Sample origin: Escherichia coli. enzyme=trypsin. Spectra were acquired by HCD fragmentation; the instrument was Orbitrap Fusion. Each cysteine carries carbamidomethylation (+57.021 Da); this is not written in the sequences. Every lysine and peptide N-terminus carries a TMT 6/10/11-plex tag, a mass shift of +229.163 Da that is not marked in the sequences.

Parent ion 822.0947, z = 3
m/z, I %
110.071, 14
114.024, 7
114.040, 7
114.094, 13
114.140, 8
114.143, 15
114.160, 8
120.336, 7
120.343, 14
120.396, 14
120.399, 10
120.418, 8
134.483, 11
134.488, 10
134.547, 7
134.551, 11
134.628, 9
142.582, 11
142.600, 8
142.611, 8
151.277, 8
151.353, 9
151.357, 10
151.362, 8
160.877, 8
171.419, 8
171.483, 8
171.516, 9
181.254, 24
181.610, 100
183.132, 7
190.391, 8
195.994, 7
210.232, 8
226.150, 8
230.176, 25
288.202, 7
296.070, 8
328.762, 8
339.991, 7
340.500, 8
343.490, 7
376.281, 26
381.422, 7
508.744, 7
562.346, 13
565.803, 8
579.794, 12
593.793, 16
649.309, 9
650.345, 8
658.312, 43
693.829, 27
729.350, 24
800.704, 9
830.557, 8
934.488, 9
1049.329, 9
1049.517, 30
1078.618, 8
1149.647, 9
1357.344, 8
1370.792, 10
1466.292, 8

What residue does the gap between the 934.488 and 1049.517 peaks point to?
The difference is 115.029, which corresponds to aspartate (D), residue mass 115.027.

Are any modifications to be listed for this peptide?
No, there is none to report.

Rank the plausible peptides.
SGEFNGLDHEAAFNAIADK
Est. probability: 99%

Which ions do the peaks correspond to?
658.312 b10++ | 1049.517 b8 | 693.829 b11++ | 376.281 y1 | 729.350 b12++ | 593.793 b9++ | 110.071 immonium H | 562.346 y3 | 934.488 b7 | 1149.647 y9 | 649.309 b10-H2O++ | 1078.618 y8 | 650.345 b4

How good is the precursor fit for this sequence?
The m/z should be 822.0885 in theory, so the error is +7.6 ppm.